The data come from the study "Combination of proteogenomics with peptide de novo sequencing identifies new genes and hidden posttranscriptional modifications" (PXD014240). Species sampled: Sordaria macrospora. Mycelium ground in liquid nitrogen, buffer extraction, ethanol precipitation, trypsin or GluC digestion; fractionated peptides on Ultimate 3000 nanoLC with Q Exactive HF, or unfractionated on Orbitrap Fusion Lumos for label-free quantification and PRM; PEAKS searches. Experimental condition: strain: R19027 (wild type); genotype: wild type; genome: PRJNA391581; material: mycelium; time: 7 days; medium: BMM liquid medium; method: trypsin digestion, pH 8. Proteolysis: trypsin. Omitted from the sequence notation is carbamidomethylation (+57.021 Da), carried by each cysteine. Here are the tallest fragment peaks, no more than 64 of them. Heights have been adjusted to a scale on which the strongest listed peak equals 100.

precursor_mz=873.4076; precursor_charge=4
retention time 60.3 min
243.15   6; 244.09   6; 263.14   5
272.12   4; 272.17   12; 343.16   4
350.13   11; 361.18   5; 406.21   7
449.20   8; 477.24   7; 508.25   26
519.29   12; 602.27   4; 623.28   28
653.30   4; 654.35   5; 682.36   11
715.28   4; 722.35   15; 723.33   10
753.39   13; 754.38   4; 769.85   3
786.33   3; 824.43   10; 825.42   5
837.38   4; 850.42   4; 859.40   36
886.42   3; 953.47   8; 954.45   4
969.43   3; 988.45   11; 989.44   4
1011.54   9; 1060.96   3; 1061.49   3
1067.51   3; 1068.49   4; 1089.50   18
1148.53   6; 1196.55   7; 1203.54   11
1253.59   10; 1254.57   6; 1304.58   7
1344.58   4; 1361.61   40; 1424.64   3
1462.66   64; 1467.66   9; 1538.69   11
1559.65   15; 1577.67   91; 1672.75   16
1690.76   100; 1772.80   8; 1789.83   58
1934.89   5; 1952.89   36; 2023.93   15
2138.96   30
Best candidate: NKYLYAAEGGEGVDAYVIDTGTNTEHVDFEGR 99%
Formula: C152H224N40O55; Precursor error: +1.5 ppm; Cleavages seen: 27 of 31; Taxon: Sordaria macrospora; Residues the ladder does not order: N1-K2, E30-R32
Explained peaks:
  361.18 y3
  508.25 y4
  623.28 y5
  722.35 y6
  859.40 y7
  988.45 y8
  1089.50 y9
  1203.54 y10
  602.27 y10²⁺
  1304.58 y11
  1361.61 y12
  1462.66 y13
  1577.67 y14
  1690.76 y15
  1789.83 y16
  1952.89 y17
  2023.93 y18
  2138.96 y19
  243.15 b2
  406.21 b3
  519.29 b4
  682.36 b5
  753.39 b6
  824.43 b7
  953.47 b8
  477.24 b8²⁺
  1067.51 b10
  1196.55 b11
  1253.59 b12
  1467.66 b14
  1538.69 b15
  769.85 b15²⁺
  1344.58 y12-NH3
  1559.65 y14-H2O
  1672.75 y15-H2O
  837.38 y15-NH3²⁺
  1772.80 y16-NH3
  886.42 y16-H2O²⁺
  1934.89 y17-H2O
  244.09 internal EGG
  263.14 internal YV
  272.12 internal AAE
  343.16 internal GEGV
  350.13 internal DAY
  449.20 internal VDAY